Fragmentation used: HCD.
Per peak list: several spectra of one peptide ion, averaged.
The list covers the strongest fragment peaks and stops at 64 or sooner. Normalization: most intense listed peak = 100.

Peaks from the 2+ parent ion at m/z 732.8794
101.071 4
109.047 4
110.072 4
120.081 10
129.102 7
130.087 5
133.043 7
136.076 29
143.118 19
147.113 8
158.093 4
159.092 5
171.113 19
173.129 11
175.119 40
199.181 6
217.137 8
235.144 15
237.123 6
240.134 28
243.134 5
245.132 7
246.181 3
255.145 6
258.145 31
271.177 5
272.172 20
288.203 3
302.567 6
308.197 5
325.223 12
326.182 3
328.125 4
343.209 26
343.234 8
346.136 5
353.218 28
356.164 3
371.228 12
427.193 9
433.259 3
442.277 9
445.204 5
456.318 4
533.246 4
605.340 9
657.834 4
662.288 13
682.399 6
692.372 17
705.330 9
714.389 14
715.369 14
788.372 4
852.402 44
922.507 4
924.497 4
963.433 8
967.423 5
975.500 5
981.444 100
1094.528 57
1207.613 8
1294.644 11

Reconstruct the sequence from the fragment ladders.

The precursor, m/z 732.8794 with charge state 2+, has neutral mass 1463.744 Da.

y-ion series, C-terminus onward, starting at 19.018 (water plus a proton):
y1 175.119: +156.101 = R
y2 272.172: +97.053 = P
y3 343.209: +71.037 = A
y4 442.277: +99.068 = V
y5 605.340: +163.063 = Y
y6 692.372: +87.032 = S
y ion 852.402: +160.030 = possibly C + G (order not shown)
y ion 981.444: +129.042 = E
y ion 1094.528: +113.084 = L/I
y ion 1207.613: +113.085 = L/I
y ion 1294.644: +87.031 = S
MH+ - last y ion: 170.11 = possibly A + V, or G + L/I (order not shown)

b ions: N-terminus first, starting mass one proton (1.007):
b2 171.113: +170.106 = possibly A + V, or G + L/I (order not shown)
b3 258.145: +87.032 = S
b4 371.228: +113.083 = L/I

That gives (170.106 Da)SLLE(160.030 Da)SYVAPR; these steps do not settle the rest. L stands for leucine or isoleucine, which have the same mass.

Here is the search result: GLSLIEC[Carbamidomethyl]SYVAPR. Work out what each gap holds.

The gap of 170.106 is GL, calculated 170.106.
The gap of 160.030 is C[Carbamidomethyl], calculated 160.031.
The whole peptide comes to 1463.744 Da, against 1463.744 measured.

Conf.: 0.99
Fragment matches:
- Imm-C(cam), 133.043
- Imm-Y, 136.076
- a2, 143.118
- y1-NH3, 158.093
- b2, 171.113
- y1, 175.119
- b3-H2O, 240.134
- internal IE, 243.134
- y2-NH3, 255.145
- b3, 258.145
- y2, 272.172
- y3-NH3, 326.182
- y3, 343.209
- a4, 343.234
- b4-H2O, 353.218
- b4, 371.228
- y4, 442.277
- y5, 605.340
- y6, 692.372
- y7, 852.402
- y8-H2O, 963.433
- y8, 981.444
- y9, 1094.528
- y10, 1207.613
- y11, 1294.644